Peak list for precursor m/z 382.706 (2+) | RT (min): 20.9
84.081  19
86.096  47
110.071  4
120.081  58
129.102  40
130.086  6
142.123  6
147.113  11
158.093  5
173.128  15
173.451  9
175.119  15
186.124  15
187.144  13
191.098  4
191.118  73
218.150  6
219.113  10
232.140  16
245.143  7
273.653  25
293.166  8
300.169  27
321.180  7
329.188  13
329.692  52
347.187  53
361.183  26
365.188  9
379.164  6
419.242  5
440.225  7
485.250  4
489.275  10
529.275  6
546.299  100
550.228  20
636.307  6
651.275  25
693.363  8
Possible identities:
  AFGKEGR (prob. 99%)
Elemental formula: C33H53N11O10
Explained intensity: 56%
Backbone bonds with an ion: 6 of 6
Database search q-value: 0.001
Taxon: Enterocloster hominis
Neutral mass: 763.397 Da
Stretches of unproven order: none
What each peak is: [(84.081, "imm. K-17"), (120.081, "imm. F"), (158.093, "y1-17"), (175.119, "y1"), (186.124, "int. GK"), (191.118, "a2"), (219.113, "b2"), (232.140, "y2"), (245.143, "y4^2"), (273.653, "y5^2"), (347.187, "y6^2"), (361.183, "y3"), (489.275, "y4"), (529.275, "y5-17"), (546.299, "y5"), (693.363, "y6")]

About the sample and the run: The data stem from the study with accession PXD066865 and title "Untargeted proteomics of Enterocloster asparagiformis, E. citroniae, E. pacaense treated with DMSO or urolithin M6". Conditions of this sample: material: cell lysate; treatment: vehicle (DMSO); time: 4 h. Digestion protease: trypsin. Mass spectrometer: Orbitrap Fusion.